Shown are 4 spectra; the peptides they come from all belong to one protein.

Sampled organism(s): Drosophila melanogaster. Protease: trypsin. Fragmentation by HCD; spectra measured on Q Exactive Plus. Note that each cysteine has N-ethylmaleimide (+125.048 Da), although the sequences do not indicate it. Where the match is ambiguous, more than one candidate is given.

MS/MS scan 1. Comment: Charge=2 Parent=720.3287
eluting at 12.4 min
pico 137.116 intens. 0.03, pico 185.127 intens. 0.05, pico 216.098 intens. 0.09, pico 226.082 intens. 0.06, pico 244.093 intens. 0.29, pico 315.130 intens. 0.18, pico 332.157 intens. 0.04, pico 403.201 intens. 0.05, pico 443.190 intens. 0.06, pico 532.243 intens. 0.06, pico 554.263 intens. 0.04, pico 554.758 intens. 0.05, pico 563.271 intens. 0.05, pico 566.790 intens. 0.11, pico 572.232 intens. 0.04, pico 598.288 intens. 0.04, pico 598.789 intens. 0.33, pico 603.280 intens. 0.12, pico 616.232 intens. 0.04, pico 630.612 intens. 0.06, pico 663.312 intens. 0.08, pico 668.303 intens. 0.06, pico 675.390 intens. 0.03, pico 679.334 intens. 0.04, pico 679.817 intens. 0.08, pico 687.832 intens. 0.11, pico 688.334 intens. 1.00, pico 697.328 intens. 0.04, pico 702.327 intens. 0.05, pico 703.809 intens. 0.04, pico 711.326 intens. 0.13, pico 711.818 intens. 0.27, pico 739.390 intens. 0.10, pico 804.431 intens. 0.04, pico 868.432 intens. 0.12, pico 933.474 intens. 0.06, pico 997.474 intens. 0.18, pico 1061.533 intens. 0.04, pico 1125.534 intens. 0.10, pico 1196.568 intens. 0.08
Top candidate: NEAQEEK[Label:13C(6)15N(2)]AEM[Oxidation]AR[Label:13C(6)15N(4)]
Confidence: high, 90%
Other candidates: nothing close
Ions assigned: 185.13 y1+ | 216.10 a2+ | 226.08 b2-H2O+ | 244.09 b2+ | 315.13 b3+ | 403.20 y3+ | 443.19 b4+ | 532.24 y4+ | 554.26 y9-H2O++ | 554.76 y9-NH3++ | 563.27 y9++ | 566.79 y10-CH4SO++ | 572.23 b5+ | 598.79 y10++ | 603.28 y5+ | 663.31 y11++ | 675.39 y6-CH4SO+ | 688.33 prec-CH4SO++ | 711.33 prec-H2O++ | 711.82 prec-NH3++ | 739.39 y6+ | 804.43 y7-CH4SO+ | 868.43 y7+ | 933.47 y8-CH4SO+ | 997.47 y8+ | 1061.53 y9-CH4SO+ | 1125.53 y9+ | 1196.57 y10+

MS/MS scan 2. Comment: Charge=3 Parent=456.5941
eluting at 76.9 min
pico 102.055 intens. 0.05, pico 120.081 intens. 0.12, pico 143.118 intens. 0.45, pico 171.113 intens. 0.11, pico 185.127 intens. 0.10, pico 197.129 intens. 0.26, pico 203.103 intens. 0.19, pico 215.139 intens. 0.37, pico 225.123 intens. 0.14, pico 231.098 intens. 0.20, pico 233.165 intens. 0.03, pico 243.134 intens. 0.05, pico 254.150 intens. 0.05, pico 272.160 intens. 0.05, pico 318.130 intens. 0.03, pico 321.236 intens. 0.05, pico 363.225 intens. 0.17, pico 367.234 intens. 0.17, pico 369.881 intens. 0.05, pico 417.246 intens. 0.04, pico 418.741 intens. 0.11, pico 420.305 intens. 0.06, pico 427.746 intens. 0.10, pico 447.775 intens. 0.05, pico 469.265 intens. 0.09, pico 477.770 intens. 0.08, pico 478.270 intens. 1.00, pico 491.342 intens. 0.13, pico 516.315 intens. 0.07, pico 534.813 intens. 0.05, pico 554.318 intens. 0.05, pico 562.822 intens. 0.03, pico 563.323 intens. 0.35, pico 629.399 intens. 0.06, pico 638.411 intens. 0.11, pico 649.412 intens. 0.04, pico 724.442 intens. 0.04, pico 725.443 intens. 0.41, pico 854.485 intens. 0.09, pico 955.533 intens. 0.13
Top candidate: ELGITESFAVK[Label:13C(6)15N(2)]R[Label:13C(6)15N(4)]
Confidence: very high, 99%
Other candidates: nothing close
Ions assigned: 102.06 a1+ | 120.08 F immonium | 143.12 int(LG-CO) | 171.11 int(LG) | 185.13 y1+ | 203.10 int(TE-CO) | 215.14 a2+ | 225.12 b2-H2O+ | 231.10 int(TE) | 243.13 b2+ | 272.16 a3+ | 318.13 int(TES) | 321.24 y2+ | 363.23 y6++ | 418.74 y7-H2O++ | 420.31 y3+ | 427.75 y7++ | 469.27 y8-H2O++ | 478.27 y8++ | 491.34 y4+ | 534.81 y9++ | 554.32 y10-H2O++ | 563.32 y10++ | 638.41 y5+ | 725.44 y6+ | 854.49 y7+ | 955.53 y8+

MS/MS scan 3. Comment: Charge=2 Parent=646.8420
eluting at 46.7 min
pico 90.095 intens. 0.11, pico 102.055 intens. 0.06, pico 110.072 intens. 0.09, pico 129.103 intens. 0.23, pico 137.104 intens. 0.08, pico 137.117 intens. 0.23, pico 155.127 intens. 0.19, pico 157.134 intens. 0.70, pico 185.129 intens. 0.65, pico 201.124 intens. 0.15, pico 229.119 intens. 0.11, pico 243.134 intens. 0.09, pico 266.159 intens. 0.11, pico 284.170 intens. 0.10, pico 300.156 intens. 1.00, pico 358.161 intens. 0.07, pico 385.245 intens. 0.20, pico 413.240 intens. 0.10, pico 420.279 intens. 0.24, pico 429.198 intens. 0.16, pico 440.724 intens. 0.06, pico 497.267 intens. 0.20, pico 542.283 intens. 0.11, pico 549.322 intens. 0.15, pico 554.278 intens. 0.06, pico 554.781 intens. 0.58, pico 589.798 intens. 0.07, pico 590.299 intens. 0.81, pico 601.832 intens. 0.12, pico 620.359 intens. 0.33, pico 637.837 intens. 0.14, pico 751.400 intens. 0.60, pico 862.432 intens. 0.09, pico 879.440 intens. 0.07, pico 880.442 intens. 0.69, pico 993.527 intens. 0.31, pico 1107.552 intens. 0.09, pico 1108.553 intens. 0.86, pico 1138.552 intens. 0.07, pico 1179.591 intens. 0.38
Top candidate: IADLEMAEK[Label:13C(6)15N(2)]EK[Label:13C(6)15N(2)]
Confidence: very high, 99%
Other candidates: nothing close
Ions assigned: 102.06 E immonium | 137.12 y1-H2O+ | 155.13 y1+ | 157.13 a2+ | 185.13 b2+ | 201.12 int(DL-CO) | 229.12 int(DL) | 243.13 int(LE) | 266.16 y2-H2O+ | 284.17 y2+ | 300.16 b3+ | 358.16 int(DLE) | 385.25 a4+ | 413.24 b4+ | 420.28 y3+ | 429.20 int(ADLE) | 440.72 y7++ | 497.27 y8++ | 542.28 b5+ | 549.32 y4+ | 554.78 y9++ | 590.30 y10++ | 620.36 y5+ | 637.84 prec-H2O++ | 751.40 y6+ | 862.43 y7-H2O+ | 880.44 y7+ | 993.53 y8+ | 1108.55 y9+ | 1138.55 b10+ | 1179.59 y10+

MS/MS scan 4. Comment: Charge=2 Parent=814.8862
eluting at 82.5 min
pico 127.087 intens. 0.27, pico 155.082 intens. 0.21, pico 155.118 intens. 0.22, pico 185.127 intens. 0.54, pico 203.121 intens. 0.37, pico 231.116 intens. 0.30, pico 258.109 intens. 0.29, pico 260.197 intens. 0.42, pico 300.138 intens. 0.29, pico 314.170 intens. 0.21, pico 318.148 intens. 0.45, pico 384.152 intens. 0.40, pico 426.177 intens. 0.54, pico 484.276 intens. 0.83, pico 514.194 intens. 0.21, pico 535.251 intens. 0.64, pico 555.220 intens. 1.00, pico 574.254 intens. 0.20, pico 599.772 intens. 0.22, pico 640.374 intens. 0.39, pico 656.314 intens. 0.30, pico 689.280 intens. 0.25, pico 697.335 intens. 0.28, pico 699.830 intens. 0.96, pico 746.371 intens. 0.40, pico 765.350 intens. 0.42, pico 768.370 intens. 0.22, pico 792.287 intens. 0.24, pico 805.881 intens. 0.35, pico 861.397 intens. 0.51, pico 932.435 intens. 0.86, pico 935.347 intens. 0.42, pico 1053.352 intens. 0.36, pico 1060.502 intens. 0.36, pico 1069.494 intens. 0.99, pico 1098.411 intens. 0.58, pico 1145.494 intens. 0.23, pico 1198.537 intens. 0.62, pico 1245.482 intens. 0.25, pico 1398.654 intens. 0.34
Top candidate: VMSIEHADFDGIER[Label:13C(6)15N(4)]
Confidence: very high, 99%
Other candidates: nothing close
Ions assigned: 185.13 y1+ | 203.12 a2+ | 231.12 b2+ | 300.14 b3-H2O+ | 314.17 y2+ | 318.15 b3+ | 484.28 y4+ | 535.25 y9++ | 599.77 y10++ | 656.31 y11++ | 697.34 b6+ | 699.83 y12++ | 746.37 y6+ | 765.35 y13++ | 768.37 b7+ | 805.88 prec-H2O++ | 861.40 y7+ | 932.44 y8+ | 1069.49 y9+ | 1145.49 b10+ | 1198.54 y10+ | 1398.65 y12+

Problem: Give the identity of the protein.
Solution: T-complex protein 1 subunit beta (CCT2, Q9W392).

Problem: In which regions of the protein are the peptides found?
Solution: NEAQEEKAEMAR (13-24), IADLEMAEKEK (264-274), VMSIEHADFDGIER (309-322), ELGITESFAVKR (490-501).

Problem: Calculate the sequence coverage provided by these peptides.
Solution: 49 of 535 residues; coverage 9%.